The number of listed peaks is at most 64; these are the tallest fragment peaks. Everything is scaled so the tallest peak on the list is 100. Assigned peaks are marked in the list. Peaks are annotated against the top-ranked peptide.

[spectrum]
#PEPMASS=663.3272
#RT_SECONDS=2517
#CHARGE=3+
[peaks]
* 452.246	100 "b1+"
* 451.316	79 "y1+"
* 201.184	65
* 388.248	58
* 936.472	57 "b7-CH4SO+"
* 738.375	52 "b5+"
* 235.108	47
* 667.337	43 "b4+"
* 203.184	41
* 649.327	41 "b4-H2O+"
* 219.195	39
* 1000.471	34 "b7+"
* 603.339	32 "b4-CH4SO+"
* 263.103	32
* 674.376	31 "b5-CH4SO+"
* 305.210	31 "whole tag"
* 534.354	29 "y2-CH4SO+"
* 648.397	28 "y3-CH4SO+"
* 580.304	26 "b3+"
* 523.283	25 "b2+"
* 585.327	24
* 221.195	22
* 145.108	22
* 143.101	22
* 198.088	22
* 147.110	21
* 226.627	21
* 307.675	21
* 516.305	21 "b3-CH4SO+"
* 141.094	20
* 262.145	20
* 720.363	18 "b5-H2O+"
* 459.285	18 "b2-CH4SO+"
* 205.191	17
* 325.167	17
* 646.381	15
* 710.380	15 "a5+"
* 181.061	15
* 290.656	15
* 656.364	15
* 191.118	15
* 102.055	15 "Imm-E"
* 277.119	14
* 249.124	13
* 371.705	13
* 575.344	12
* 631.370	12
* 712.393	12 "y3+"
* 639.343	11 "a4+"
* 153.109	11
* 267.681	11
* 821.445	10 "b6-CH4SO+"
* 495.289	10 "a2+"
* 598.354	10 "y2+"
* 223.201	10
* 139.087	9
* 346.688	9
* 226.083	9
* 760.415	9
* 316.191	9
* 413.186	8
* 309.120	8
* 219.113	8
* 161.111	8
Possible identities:
- [iTRAQ8plex]-M[Oxidation]AGSAFDFENM[Oxidation]K[iTRAQ8plex], 0.99
Molecular formula: C72[13C]14H134N20[15N]2O27S2 | Cleavages seen: 9 of 11 | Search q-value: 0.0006 | Precursor neutral mass: 1986.960 Da | Order taken from the database: F6-D7, F8-E9

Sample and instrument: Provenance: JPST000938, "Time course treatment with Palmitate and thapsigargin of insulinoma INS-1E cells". Organism: Rattus rattus. The sample: material: INS-1E insulinoma cells; strain: INS-1E. Digestion enzyme: trypsin. How were the spectra acquired? On LTQ Orbitrap Velos, using HCD.